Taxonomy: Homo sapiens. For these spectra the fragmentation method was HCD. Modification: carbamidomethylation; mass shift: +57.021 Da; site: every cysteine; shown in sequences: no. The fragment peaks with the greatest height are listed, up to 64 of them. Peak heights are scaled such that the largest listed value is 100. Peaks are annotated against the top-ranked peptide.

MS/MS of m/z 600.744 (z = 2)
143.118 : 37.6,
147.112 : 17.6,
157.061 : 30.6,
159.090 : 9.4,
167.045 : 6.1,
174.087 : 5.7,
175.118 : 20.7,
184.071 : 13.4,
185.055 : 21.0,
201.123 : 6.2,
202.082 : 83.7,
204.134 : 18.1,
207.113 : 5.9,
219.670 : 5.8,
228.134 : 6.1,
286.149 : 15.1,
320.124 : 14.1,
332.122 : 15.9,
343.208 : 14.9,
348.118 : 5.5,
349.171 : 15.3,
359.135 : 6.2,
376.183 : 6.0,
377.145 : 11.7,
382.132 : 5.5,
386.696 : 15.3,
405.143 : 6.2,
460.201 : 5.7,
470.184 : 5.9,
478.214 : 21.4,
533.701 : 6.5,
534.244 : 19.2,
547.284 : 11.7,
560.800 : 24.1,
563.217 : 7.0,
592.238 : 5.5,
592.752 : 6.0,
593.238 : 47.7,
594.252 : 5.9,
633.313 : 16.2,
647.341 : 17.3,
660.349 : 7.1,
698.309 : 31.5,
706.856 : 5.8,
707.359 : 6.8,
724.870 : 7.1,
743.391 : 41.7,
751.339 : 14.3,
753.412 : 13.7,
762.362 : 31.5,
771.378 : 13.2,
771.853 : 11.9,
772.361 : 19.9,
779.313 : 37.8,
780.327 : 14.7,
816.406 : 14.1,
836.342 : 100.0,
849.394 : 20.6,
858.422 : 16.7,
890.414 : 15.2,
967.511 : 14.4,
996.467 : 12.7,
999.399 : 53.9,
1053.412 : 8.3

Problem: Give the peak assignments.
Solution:
147.112	y1 +K
349.171	y3 +SD
478.214	y4 +Q[+0.9840]
593.238	y5 +D
779.313	y6 +W
836.342	y7 +G
999.399	y8 +Y
202.082	b2 +SN
460.201	y4-H2O
184.071	b2-H2O
185.055	b2-NH3
348.118	b3-NH3
405.143	b4-NH3
174.087	a2
359.135	internal GWD
159.090	imm. W

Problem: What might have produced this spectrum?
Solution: SNYGWDQ[+0.9840]SDK
Confidence in the match: 99%
Could also be: none found

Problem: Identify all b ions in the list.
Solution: b2.

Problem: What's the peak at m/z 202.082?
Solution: m/z 202.082 is b2: the first 2 residues (SN), charge 1+.

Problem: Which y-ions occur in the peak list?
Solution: y1, y3, y4, y5, y6, y7 and y8.